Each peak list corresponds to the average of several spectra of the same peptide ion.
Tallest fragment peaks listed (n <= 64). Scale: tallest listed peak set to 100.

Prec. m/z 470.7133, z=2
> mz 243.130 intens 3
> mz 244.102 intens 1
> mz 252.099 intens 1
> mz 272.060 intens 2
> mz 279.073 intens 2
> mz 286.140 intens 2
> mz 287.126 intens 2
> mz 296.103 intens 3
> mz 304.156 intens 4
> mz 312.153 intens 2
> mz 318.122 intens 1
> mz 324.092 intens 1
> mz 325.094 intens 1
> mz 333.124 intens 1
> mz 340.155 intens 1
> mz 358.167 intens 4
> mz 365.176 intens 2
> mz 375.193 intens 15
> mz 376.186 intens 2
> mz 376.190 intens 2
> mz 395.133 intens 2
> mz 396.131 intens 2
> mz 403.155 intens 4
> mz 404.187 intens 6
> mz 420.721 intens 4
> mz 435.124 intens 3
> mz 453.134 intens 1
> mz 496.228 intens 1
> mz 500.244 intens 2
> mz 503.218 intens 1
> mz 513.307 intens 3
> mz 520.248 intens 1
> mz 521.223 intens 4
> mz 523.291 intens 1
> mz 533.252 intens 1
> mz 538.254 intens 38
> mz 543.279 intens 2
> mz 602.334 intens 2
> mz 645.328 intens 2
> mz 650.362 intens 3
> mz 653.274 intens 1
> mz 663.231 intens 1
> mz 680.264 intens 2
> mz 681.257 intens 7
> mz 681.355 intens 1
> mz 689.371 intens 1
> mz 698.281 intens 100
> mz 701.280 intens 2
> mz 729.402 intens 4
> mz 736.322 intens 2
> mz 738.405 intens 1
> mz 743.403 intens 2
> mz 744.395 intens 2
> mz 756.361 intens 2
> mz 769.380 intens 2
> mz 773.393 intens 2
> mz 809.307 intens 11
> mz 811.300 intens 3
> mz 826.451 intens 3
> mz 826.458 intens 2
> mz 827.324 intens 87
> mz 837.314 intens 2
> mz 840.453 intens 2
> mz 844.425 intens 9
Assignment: IEC(+57.02)YAER
Probability: 0.99
Modified residues: carbamidomethylation on C3 | Theoretical neutral mass: 939.4120 Da | Explained intensity: 76% | Order not fixed by the main ion series: E6-R7
Ions assigned: 243.130 is b(2); 296.103 is C(+57.02)Y-CO internal; 304.156 is y(2); 324.092 is C(+57.02)Y internal; 358.167 is y(3)-NH3; 375.193 is y(3); 376.190 is y(3) iso1; 395.133 is C(+57.02)YA internal; 403.155 is b(3); 435.124 is EC(+57.02)Y-H2O internal; 453.134 is EC(+57.02)Y internal; 520.248 is y(4)-H2O; 521.223 is y(4)-NH3; 538.254 is y(4); 680.264 is y(5)-H2O; 681.257 is y(5)-NH3; 698.281 is y(5); 809.307 is y(6)-H2O; 827.324 is y(6)

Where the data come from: Sample from Zea mays. Ion dissociation was performed by CID.